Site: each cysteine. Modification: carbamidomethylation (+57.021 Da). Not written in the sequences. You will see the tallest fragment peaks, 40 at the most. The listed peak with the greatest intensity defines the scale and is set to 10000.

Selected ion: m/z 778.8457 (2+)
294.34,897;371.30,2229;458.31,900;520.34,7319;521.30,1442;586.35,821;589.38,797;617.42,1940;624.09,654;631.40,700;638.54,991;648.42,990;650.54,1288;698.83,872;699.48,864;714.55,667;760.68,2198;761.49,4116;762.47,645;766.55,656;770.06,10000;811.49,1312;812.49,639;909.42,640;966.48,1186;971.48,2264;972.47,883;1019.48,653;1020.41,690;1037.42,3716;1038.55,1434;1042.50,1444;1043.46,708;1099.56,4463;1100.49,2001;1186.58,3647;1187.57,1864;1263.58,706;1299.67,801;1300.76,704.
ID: CPLSGACYQPEFK
Confidence in the match: confident, 99%
Mods: only the fixed ones
Elemental formula: C68H101N17O21S2
Calculated monoisotopic mass: 1555.6799 Da
Intensity explained: 79%
Cleavages seen: 10 of 12
Measured neutral mass: 1555.677 Da
Order not fixed by the main ion series: P10-E11, F12-K13
Annotated peaks:
  294.34 y2
  371.30 b3
  458.31 b4
  520.34 y4
  521.30 y4 iso1
  586.35 b6
  631.40 y5-17
  648.42 y5
  650.54 y11^2
  698.83 y12^2
  770.06 precursor-18^2
  811.49 y6
  812.49 y6 iso1
  909.42 b8
  971.48 y7
  972.47 y7 iso1
  1019.48 b9-18
  1020.41 b9-17
  1037.42 b9
  1038.55 b9 iso1
  1042.50 y8
  1043.46 y8 iso1
  1099.56 y9
  1100.49 y9 iso1
  1186.58 y10
  1187.57 y10 iso1
  1263.58 b11
  1299.67 y11
  1300.76 y11 iso1

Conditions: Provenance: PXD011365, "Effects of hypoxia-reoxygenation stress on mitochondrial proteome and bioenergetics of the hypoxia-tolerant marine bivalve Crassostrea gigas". Sample origin: Magallana gigas. Sample details: material: gill mitochondria; extract: phosphoprotein-enriched mitochondrial proteins. Cleavage enzyme: trypsin. Fragmentation was done with CID. Low-resolution MS/MS; allow 0.5 m/z on fragment masses.